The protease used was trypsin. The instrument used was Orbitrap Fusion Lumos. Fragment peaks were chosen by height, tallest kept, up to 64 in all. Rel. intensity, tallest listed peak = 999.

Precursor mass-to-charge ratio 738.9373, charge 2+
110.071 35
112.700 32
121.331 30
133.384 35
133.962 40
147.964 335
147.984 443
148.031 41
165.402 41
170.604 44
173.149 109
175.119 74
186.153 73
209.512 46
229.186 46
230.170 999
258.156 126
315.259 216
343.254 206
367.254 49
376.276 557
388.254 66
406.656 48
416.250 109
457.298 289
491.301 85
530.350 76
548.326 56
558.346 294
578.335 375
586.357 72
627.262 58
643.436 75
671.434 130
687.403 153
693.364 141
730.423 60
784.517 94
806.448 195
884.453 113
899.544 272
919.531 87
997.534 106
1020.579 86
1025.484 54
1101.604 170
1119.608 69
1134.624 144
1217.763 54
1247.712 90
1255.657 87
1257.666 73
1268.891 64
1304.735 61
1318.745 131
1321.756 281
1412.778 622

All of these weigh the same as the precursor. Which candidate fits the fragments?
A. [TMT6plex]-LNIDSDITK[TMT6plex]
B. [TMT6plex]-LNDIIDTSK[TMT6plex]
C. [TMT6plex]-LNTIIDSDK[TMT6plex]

Final answer: C, [TMT6plex]-LNTIIDSDK[TMT6plex].

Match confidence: 99%
Peak identities: y1 at 376.276 | y2 at 491.301 | y3 at 578.335 | y4 at 693.364 | y5 at 806.448 | y6 at 919.531 | y7 at 1020.579 | y8 at 1134.624 | b1 at 343.254 | b2 at 457.298 | b3 at 558.346 | b4 at 671.434 | b5 at 784.517 | b6 at 899.544 | b8 at 1101.604 | a1 at 315.259 | a3 at 530.350 | a4 at 643.436 | p-NH3^2+ at 730.423 | intact tag at 230.170